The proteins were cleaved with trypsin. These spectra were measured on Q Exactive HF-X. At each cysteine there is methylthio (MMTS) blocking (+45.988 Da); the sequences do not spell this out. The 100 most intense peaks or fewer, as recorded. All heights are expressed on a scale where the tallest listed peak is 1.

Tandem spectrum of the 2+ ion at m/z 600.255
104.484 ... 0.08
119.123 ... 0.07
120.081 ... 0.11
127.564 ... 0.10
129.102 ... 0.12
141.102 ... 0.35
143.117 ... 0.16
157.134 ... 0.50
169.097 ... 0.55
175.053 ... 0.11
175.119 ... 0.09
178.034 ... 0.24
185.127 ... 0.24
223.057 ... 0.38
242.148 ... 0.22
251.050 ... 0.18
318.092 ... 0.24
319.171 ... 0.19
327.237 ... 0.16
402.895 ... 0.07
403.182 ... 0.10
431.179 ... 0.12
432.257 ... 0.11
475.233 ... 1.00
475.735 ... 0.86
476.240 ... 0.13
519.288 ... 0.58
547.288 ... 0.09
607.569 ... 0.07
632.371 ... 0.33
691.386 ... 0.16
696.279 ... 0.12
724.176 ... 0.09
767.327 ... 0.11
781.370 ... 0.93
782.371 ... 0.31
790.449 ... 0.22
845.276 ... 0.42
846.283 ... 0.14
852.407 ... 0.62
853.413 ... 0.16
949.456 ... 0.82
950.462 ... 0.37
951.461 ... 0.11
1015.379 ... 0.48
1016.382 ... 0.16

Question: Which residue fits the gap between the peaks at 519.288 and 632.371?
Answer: The two peaks differ by 113.083; this matches leucine or isoleucine (L/I), residue mass 113.084.

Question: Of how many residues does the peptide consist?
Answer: It has 11 residues.

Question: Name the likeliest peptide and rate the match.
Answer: CTPACISLGSR
Chance of being right: 99%

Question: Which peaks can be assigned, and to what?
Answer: {"475.233": "y9++", "781.370": "y7", "475.735": "y9++ iso1", "949.456": "y9", "852.407": "y8", "519.288": "y5", "169.097": "int PA", "223.057": "a2", "950.462": "y9 iso1", "141.102": "int PA-CO", "632.371": "y6", "782.371": "y7 iso1", "318.092": "int PAC", "319.171": "y3", "251.050": "b2", "853.413": "y8 iso1", "476.240": "y9++ iso2", "431.179": "int PACI", "432.257": "y4", "951.461": "y9 iso2", "175.119": "y1"}

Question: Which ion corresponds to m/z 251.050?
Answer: At m/z 251.050 the ion is b2, which denotes the first 2 residues (CT), charge 1+.

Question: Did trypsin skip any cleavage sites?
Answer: No missed cleavages.

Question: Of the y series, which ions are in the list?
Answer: y1, y3, y4, y5, y6, y7, y8 and y9.